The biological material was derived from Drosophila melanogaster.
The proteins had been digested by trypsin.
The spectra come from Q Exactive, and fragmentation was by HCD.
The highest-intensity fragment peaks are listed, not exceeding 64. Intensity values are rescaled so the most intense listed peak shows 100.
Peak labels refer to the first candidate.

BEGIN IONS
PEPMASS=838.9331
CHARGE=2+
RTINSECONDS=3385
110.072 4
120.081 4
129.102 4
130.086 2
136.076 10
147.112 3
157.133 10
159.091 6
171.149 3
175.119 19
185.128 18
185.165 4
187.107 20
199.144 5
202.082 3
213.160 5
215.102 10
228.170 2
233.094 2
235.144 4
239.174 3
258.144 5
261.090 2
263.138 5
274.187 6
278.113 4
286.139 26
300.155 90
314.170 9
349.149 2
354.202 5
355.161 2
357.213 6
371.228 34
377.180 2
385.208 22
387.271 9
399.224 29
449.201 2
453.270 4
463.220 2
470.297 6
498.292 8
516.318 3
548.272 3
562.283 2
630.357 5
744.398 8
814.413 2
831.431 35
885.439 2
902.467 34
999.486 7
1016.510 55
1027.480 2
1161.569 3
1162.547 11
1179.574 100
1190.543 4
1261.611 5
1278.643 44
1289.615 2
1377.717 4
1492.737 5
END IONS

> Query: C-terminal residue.
Arginine, written R.

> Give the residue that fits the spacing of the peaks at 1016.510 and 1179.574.
A residue mass of 163.063, that of tyrosine (Y), matches the observed gap of 163.064.

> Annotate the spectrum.
1179.574 y10
300.155 b3
1016.510 y9
1278.643 y11
831.431 y7
902.467 y8
371.228 a4
399.224 b4
286.139 int ADV
385.208 int ADVV
187.107 int DV-28
175.119 y1
185.128 b2
1162.547 y10-17
157.133 a2
215.102 int DV
136.076 Imm-Y
314.170 int DVV
387.271 y3
744.398 y6
498.292 b5
999.486 y9-17
274.187 y2
470.297 a5
213.160 int LV
1492.737 y13
630.357 y5
199.144 int VV
1261.611 y11-17
263.138 int VY
1377.717 y12
185.165 int LV-28
278.113 int YN
235.144 int VY-28
516.318 y4
171.149 int VV-28
202.082 int SN
349.149 int YNA
377.180 int VYN
885.439 y8-17
814.413 y7-17

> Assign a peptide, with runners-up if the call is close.
- IADVVYNASNNELVR, probability 99%

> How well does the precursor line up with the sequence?
Referenced to the computed m/z of 838.9338, the error is -0.8 ppm.

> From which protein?
Small ribosomal subunit protein eS8 (RpS8, Q8MLY8), residues 78 to 92.

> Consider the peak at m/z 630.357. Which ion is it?
m/z 630.357 is identified as y5, representing the last 5 residues (NELVR), charge 1+.

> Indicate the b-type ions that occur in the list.
b2, b3, b4 and b5.